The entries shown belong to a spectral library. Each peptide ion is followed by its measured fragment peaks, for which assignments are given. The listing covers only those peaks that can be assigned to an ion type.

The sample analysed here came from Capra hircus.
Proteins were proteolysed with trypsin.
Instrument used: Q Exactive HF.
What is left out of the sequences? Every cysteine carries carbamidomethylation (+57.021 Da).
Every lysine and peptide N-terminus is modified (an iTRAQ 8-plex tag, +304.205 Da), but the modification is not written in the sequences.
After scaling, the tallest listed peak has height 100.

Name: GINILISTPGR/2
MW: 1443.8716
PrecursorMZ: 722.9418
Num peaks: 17
175.1192 72 y1
228.1354 21 internal-IN
312.1675 79 y3-NH3
329.1949 58 y3
341.2206 27 internal-INI
362.2297 100 b1
447.3202 37 a2
475.3151 26 b2
517.2731 40 y5
589.3575 86 b3
630.3593 35 y6
674.4459 27 a4
702.4387 66 b4
743.4432 49 y7
815.5247 43 b5
970.5654 55 y9
1083.6566 26 y10
How sure: 0.99

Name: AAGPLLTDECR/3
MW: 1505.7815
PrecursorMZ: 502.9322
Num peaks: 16
102.0552 22 immonium E
129.0663 21 internal-AG
155.0820 16 internal-GP
158.0928 28 y1-NH3
175.1194 39 y1
305.2111 21 whole tag
318.1241 31 y2-NH3
335.1505 66 y2
376.2476 100 b1
447.2826 51 b2
464.1928 67 y3
579.2207 31 y4
680.2715 76 y5
686.4513 30 a5
714.4402 48 b5
793.3561 51 y6
How sure: 0.99

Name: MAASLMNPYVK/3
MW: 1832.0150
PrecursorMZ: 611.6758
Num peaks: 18
104.0527 61 immonium M
136.0753 22 immonium Y
305.2095 20 whole tag
436.2487 57 b1
451.3128 98 y1
507.2845 51 b2
550.3862 55 y2
578.3220 46 b3
637.3541 11 a4
647.3420 76 b4-H2O
665.3535 100 b4
713.4478 20 y3
750.4377 14 a5
760.4305 29 b5-H2O
778.4374 41 b5
810.4982 27 y4
909.4736 24 b6
1023.5237 23 b7
How sure: 0.99

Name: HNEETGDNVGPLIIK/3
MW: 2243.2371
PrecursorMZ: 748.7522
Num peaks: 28
110.0714 28 immonium H
127.0872 23 internal-GP-CO
155.0817 44 internal-GP
183.1499 42 internal-PL-CO
211.1446 33 internal-PL
268.1661 35 internal-GPL
278.6591 14 b2 2+
305.2108 24 whole tag
343.1810 18 b3 2+
407.7025 39 b4 2+
442.2674 58 b1
449.2177 16 b5-H2O 2+
451.3142 100 y1
458.2261 29 b5 2+
544.2499 78 b7 2+
556.3065 22 b2
564.3973 83 y2
592.7656 13 b8-NH3 2+
601.2731 58 b8 2+
670.8012 17 b10-NH3 2+
677.4842 39 y3
685.3570 28 b3
814.3919 28 b4
887.6292 13 y5
944.6353 18 y6
1087.5006 33 b7
1201.5319 29 b8
1357.6260 17 b10
How sure: 0.99

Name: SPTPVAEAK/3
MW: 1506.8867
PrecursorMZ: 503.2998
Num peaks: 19
102.0549 16 immonium E
169.1335 78 internal-PV-CO
171.1133 8 internal-VA
173.0921 19 internal-AE-CO
197.1284 34 internal-PV
201.0869 20 internal-AE
268.1647 18 internal-PVA
305.2088 16 whole tag
392.2403 100 b1
451.3141 61 y1
522.3511 52 y2
562.3476 13 a3
572.3301 100 b3-H2O
590.3406 85 b3
633.3846 8 y3-H2O
651.3942 18 y3
722.4300 37 y4
786.4573 11 b5
821.4992 7 y5
How sure: 0.99

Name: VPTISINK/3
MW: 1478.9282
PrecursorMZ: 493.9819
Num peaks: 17
171.1130 7 internal-PT-CO
173.1287 17 internal-IS-CO
181.0976 8 internal-PT-H2O
183.1137 3 internal-IS-H2O
199.1078 7 internal-PT
201.1234 5 internal-IS
305.2093 17 whole tag
376.2825 11 a1
404.2777 100 b1
451.3150 15 y1
548.3332 4 y2-NH3
565.3585 23 y2
584.3679 17 b3-H2O
602.3781 15 b3
678.4406 4 y3
765.4738 5 y4
784.4839 5 b5-H2O
How sure: 0.99